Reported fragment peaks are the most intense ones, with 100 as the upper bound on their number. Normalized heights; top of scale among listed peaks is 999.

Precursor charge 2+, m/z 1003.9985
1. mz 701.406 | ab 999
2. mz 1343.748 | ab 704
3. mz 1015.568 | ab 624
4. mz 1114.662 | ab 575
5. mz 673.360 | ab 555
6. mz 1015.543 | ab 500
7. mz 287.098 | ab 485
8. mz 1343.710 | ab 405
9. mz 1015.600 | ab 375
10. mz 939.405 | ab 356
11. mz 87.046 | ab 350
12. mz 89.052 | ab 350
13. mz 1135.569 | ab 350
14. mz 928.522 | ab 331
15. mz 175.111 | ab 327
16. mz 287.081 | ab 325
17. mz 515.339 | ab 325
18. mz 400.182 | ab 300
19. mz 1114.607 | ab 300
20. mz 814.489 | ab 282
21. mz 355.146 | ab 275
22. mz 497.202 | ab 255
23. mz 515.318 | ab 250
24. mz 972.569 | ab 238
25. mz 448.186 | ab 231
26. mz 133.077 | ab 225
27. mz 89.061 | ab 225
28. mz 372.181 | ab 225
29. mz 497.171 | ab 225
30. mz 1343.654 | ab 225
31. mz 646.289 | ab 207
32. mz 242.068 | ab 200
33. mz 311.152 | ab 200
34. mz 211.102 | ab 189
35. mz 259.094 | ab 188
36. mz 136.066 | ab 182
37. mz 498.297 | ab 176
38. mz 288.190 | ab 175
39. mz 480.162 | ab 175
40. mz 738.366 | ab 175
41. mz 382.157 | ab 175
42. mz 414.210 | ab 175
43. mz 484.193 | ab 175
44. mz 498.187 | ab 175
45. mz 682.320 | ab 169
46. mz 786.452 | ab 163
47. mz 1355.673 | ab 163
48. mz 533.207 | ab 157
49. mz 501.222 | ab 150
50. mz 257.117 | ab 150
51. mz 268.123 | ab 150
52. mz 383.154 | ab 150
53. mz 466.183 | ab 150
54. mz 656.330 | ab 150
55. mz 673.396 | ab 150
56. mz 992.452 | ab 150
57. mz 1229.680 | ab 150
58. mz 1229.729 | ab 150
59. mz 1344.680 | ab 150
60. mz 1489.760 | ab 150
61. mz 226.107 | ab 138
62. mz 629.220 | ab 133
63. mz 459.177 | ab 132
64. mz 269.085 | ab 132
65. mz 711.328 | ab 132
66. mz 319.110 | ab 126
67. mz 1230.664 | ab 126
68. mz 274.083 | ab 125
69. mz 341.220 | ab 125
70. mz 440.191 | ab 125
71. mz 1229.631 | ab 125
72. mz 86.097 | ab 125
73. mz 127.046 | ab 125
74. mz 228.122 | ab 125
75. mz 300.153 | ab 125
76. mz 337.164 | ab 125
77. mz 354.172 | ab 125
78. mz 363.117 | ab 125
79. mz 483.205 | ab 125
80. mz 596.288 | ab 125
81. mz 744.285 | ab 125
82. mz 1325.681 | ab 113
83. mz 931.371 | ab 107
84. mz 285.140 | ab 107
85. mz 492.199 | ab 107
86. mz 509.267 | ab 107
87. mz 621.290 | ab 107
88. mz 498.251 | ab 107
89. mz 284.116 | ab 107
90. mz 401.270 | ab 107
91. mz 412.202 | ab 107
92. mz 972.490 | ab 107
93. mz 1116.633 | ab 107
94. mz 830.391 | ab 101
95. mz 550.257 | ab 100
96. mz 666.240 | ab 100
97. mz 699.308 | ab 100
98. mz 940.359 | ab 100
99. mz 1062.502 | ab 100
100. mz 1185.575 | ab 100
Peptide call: DGNITYNDVSNLWNIIR
Probability correct: 0.99
Modifications: none; Calculated monoisotopic mass: 2005.9858 Da; Mass error: -1.6 ppm; Intensity explained: 26%; Bonds covered: 10 of 16; Protein match: Toxin (C2R72_01025, A0A2T6VW84); Taxon: Helicobacter pylori
Peak annotations:
y4 515.339
y5 701.406
y6 814.489
y7 928.522
y8 1015.568
y10 1229.680
y11 1343.710
b3 287.098
b4 400.182
b5 501.222
y4-NH3 498.297
y11-H2O 1325.681
y12-NH3 1489.760
b3-H2O 269.085
b4-NH3 383.154
b6-H2O 646.289
internal NII 341.220
internal NLW 414.210
imm(L/I) 86.097

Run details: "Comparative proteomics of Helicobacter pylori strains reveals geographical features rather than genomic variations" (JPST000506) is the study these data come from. Sample conditions: organism: Helicobacter pylori. Proteins were cut into peptides with trypsin.